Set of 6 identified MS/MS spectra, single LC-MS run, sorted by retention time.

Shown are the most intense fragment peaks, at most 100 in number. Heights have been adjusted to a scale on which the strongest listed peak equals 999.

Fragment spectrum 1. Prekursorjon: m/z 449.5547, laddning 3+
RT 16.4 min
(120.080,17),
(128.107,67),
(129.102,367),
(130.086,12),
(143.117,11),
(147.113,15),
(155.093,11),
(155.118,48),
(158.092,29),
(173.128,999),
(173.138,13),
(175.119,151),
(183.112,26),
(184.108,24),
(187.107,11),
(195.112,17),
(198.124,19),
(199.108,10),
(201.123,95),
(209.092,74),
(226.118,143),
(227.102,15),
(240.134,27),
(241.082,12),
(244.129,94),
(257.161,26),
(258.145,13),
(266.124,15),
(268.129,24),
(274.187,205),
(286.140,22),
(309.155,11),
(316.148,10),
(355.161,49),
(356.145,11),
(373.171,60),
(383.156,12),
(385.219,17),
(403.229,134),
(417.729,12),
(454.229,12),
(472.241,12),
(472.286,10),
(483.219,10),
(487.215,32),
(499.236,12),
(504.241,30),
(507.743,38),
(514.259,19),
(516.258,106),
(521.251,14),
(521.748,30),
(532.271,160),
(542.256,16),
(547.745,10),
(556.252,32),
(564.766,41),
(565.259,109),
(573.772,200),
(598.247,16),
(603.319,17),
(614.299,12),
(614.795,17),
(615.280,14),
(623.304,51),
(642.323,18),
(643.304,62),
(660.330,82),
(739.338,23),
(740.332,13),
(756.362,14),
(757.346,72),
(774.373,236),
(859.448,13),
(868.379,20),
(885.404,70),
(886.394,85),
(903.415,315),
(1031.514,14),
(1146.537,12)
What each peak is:
173.128,a2
903.415,y7
774.373,y6
274.187,y2
573.772,y9²⁺
532.271,y4
175.119,y1
403.229,y3
565.259,y9-NH3²⁺
516.258,y8²⁺
201.123,b2
244.129,DK internal
886.394,y7-NH3
660.330,y5
757.346,y6-NH3
885.404,y7-H2O
643.304,y5-NH3
373.171,DKE internal
623.304,y10²⁺
355.161,DKE-H2O internal
564.766,y9-H2O²⁺
507.743,y8-NH3²⁺
487.215,DKEN internal
158.092,y1-NH3
240.134,KE-H2O internal
257.161,y2-NH3
183.112,b2-H2O
514.259,y4-H2O
642.323,y5-H2O
385.219,y3-H2O
614.795,y10-NH3²⁺
1031.514,y8
756.362,y6-H2O
258.145,KE internal
614.299,y10-H2O²⁺
1146.537,y9
472.241,VDKE internal
316.148,b3
Possible sequences: {"TVDKENQEEVR": "almost certain"}
Theoretical neutral mass: 1345.6474 Da; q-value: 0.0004; Order not shown by the fragments: none

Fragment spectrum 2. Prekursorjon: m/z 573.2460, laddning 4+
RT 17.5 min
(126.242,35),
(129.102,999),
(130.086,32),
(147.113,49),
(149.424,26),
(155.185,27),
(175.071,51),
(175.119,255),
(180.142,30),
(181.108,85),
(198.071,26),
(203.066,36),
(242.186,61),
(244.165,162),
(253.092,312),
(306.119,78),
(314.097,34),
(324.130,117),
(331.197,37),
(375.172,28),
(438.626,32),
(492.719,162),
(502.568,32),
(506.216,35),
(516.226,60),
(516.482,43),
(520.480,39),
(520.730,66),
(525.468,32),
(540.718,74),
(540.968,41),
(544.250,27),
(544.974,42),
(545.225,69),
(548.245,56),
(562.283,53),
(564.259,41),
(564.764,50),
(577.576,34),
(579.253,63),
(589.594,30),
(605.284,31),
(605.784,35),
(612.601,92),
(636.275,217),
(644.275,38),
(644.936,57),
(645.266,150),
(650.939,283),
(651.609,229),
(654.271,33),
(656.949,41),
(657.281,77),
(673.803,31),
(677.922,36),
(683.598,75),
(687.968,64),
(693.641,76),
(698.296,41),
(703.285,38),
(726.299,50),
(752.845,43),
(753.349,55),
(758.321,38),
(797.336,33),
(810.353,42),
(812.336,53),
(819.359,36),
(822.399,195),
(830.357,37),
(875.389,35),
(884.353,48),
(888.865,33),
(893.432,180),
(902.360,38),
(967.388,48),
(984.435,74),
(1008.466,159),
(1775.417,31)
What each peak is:
175.119,y1
636.275,y6
492.719,y10²⁺
645.266,y18³⁺
683.598,y19³⁺
984.435,y10
545.225,y20⁴⁺ isotope
579.253,y5
242.186,b2
753.349,y15-H3PO4²⁺ isotope
812.336,y8-H2O
726.299,y20³⁺
967.388,y18²⁺
752.845,y15-H3PO4²⁺
544.974,y20⁴⁺
810.353,y16-H3PO4²⁺
758.321,y14²⁺
830.357,y8
605.784,y12-H3PO4²⁺ isotope
654.271,y12²⁺
605.284,y12-H3PO4²⁺
673.803,y13-H3PO4²⁺
Possible sequences: {"IKDSEDSAHRS(ph)PGGHGSAMDR": "highly likely"}
Theoretical neutral mass: 2288.9594 Da; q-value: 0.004; Order not shown by the fragments: S4-S7, A8-H9, R10-S11, P12-G13, G14-H15, S17-D20

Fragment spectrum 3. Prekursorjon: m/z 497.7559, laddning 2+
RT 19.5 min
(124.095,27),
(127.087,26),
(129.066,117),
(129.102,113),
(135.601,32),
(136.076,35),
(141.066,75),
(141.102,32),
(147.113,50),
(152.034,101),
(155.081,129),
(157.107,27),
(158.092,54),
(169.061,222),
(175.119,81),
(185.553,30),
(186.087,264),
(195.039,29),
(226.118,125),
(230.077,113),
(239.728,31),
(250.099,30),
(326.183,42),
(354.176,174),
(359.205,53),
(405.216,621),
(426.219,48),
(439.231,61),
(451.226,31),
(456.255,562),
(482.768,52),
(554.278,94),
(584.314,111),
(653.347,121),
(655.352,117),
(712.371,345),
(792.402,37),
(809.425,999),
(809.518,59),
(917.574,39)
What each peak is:
809.425,y8
405.216,y8²⁺
456.255,y4
712.371,y7
186.087,b2
169.061,b2-NH3
354.176,QPGA internal
155.081,PG internal
226.118,QP internal
129.066,GA internal
655.352,y6
584.314,y5
175.119,y1
439.231,y4-NH3
158.092,a2
359.205,y3
792.402,y8-NH3
451.226,PGAQP internal
157.107,y1-H2O
127.087,PG-CO internal
Possible sequences: {"GQPGAQPPSR": "almost certain"}
Theoretical neutral mass: 993.4992 Da; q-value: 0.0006; Order not shown by the fragments: G1-Q2, P8-S9

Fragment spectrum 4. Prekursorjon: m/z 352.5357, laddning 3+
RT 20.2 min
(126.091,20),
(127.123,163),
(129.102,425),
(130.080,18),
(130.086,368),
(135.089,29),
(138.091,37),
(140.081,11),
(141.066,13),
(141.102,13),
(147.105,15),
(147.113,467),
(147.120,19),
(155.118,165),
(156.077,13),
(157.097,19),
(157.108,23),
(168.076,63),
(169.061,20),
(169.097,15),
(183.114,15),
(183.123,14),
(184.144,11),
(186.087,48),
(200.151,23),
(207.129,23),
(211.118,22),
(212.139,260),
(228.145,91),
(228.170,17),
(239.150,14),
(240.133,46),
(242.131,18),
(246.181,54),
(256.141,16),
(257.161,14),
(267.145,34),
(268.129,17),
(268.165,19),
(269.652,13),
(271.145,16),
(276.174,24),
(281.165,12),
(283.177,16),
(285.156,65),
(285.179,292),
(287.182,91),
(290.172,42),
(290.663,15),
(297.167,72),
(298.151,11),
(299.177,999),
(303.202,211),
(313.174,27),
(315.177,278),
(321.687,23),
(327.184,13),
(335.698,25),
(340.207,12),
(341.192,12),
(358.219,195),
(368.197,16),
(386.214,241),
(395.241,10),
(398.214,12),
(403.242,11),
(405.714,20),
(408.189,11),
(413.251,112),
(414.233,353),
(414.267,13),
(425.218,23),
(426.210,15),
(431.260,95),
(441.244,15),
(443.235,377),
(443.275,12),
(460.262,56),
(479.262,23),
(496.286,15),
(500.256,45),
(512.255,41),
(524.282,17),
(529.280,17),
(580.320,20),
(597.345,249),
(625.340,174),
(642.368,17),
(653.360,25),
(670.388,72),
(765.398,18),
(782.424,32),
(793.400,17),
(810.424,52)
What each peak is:
147.113,y1
129.102,y1-H2O
443.235,b5
130.086,y1-NH3
414.233,y4-NH3
315.177,b3
597.345,a7
386.214,b4
303.202,y3
358.219,a4
625.340,b7
155.118,S(-h2o)L-CO internal
413.251,y4-H2O
431.260,y4
228.145,b2
287.182,a3
297.167,b3-H2O
670.388,y7
285.156,QGV internal
246.181,y2
810.424,b9
186.087,QG internal
240.133,GS(-h2o)L internal
512.255,b6
782.424,a9
313.174,b7²⁺
653.360,y7-NH3
335.698,y7²⁺
200.151,a2
211.118,b2-NH3
405.714,b9²⁺
157.097,GV internal
793.400,b9-NH3
228.170,y2-H2O
368.197,b8-H2O²⁺
426.210,b5-NH3
441.244,y10-H2O²⁺
183.114,S(-h2o)L internal
327.184,y7-NH3²⁺
298.151,b3-NH3
Possible sequences: {"RASAGS(-h2o)LQGVK": "highly likely"}
Theoretical neutral mass: 1054.5883 Da; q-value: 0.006; Order not shown by the fragments: R1-A2

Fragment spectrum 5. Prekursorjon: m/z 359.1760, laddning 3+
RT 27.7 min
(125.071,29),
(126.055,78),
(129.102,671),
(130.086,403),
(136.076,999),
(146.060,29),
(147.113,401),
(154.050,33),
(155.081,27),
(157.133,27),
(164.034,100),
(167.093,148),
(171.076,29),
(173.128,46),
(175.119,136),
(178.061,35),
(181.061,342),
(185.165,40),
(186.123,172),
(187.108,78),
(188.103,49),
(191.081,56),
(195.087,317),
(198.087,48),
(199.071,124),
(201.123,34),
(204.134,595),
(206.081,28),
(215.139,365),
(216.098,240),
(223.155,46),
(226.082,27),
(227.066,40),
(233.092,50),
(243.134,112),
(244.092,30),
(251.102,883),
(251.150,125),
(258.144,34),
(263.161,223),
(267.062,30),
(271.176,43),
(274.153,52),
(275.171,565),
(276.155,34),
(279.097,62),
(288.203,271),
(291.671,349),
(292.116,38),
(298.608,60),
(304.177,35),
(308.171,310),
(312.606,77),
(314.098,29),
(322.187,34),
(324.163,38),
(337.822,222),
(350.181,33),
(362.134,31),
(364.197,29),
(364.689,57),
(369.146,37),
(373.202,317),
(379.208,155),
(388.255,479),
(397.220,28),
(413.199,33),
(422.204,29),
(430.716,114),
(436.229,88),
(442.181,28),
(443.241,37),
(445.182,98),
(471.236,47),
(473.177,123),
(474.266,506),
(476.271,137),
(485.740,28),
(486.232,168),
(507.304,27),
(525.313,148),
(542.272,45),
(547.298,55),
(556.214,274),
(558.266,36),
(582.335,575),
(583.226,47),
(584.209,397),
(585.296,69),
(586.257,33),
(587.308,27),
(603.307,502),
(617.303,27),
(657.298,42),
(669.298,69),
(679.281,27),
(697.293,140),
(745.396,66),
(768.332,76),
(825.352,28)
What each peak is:
136.076,imm Y
251.102,DY-CO internal
129.102,y1-H2O
204.134,y2
582.335,y6
275.171,y3
388.255,y4
130.086,y1-NH3
147.113,y1
291.671,y6²⁺
195.087,GH internal
373.202,y7²⁺
308.171,GHL internal
216.098,b2
263.161,y5²⁺
186.123,y2-H2O
486.232,y9-NH3²⁺
379.208,GHLA internal
167.093,GH-CO internal
525.313,y5
251.150,HL internal
199.071,b2-NH3
473.177,DYGH internal
430.716,y8²⁺
187.108,y2-NH3
745.396,y7
279.097,DY internal
364.689,y7-NH3²⁺
188.103,a2
198.087,b2-H2O
471.236,YGHL internal
223.155,HL-CO internal
258.144,y3-NH3
322.187,HLA internal
244.092,QD internal
314.098,b3-NH3
422.204,y8-NH3²⁺
485.740,y9-H2O²⁺
Possible sequences: {"SQDYGHLAGK": "almost certain"}
Theoretical neutral mass: 1074.5094 Da; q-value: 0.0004; Order not shown by the fragments: S1-Q2

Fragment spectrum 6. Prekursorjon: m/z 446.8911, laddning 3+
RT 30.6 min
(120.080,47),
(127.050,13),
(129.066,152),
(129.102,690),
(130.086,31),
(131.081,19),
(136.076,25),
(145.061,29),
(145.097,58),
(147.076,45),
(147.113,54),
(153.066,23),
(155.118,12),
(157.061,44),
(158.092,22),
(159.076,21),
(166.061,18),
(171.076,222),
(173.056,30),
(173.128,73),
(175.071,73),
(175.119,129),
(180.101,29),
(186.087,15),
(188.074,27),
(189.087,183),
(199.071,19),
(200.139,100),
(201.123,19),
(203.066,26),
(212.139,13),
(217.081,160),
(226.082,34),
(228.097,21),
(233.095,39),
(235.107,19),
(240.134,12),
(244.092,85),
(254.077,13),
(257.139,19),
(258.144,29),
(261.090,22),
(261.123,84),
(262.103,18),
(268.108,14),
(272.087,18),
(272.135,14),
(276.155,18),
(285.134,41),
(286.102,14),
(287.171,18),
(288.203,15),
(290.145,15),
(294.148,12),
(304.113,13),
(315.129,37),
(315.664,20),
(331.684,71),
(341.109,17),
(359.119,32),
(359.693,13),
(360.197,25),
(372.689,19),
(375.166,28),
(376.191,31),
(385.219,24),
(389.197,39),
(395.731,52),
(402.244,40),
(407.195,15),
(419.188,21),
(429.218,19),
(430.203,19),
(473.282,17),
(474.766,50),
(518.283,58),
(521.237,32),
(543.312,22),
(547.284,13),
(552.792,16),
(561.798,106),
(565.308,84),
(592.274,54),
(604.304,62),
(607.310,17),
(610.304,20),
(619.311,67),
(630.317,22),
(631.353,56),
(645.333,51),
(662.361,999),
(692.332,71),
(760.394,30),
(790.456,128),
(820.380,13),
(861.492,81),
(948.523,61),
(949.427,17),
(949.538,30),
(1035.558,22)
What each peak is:
662.361,y5
189.087,a2
217.081,b2
175.119,y1
790.456,y6
561.798,y10²⁺
200.139,AK internal
244.092,SSS-H2O internal
261.123,PY internal
565.308,y4
861.492,y7
175.071,SS internal
331.684,y5²⁺
619.311,y11²⁺
948.523,y8
518.283,y9²⁺
395.731,y6²⁺
645.333,y5-NH3
474.766,y8²⁺
147.076,SS-CO internal
157.061,SS-H2O internal
402.244,y3
375.166,PYN internal
203.066,DS internal
136.076,imm Y
385.219,y3-NH3
158.092,y1-NH3
1035.558,y9
159.076,SA internal
610.304,y11-H2O²⁺
131.081,SA-CO internal
199.071,b2-H2O
287.171,SAK internal
262.103,SSS internal
552.792,y10-H2O²⁺
288.203,y2
286.102,b3-H2O
304.113,b3
Possible sequences: {"TDSSSAKPYNLR": "almost certain"}
Theoretical neutral mass: 1337.6575 Da; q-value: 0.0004; Order not shown by the fragments: none

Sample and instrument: Organism: Marchantia polymorpha. Enzyme: trypsin. Acquisition: HCD on Orbitrap Exploris 480.